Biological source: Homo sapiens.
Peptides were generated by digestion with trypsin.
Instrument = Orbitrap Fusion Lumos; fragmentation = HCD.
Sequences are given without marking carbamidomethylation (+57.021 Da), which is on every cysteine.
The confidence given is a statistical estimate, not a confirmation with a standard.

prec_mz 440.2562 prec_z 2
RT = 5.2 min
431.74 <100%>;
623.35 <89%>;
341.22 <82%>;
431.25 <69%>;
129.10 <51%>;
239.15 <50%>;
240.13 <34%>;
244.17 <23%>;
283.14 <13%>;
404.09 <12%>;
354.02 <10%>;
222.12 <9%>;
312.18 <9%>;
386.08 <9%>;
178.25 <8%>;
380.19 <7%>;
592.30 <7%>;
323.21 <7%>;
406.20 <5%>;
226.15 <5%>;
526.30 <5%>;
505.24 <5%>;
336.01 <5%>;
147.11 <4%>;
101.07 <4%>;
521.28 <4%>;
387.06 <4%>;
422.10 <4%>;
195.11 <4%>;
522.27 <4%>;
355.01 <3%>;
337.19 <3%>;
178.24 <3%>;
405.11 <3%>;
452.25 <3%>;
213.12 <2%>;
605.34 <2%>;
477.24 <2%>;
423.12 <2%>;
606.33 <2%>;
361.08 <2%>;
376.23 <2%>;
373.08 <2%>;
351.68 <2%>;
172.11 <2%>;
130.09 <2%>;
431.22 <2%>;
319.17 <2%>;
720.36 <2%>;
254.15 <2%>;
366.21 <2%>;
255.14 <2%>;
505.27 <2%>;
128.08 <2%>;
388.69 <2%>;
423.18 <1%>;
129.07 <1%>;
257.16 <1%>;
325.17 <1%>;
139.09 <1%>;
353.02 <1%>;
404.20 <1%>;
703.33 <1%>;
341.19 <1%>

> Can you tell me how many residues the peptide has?
Number of residues: 8.

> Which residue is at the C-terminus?
Lysine, symbol K.

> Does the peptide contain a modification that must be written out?
No, nothing to report.

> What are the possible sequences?
#1 QKPGQPPK (prob. 99%)

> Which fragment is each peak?
y1 147.11
y2 244.17
y3 341.22
y5 526.30
y6 623.35
y6++ 312.18
y7++ 376.23
b2 257.16
y1-H2O 129.10
y1-NH3 130.09
y2-H2O 226.15
y3-H2O 323.21
y4-NH3 452.25
y6-NH3 606.33
b2-H2O 239.15
b2-NH3 240.13
b3-NH3 337.19
b5-H2O 521.28
b5-NH3 522.27
a1 101.07
prec-H2O++ 431.25
prec-NH3++ 431.74
internal-PP 195.11
internal-PGQ 283.14
internal-PGQP 380.19
internal-PGQPP 477.24

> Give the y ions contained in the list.
y1, y2, y3, y5, y6 and y7.

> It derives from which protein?
Immunoglobulin kappa variable 4-1 (IGKV4-1, P06312), residues 64 to 71.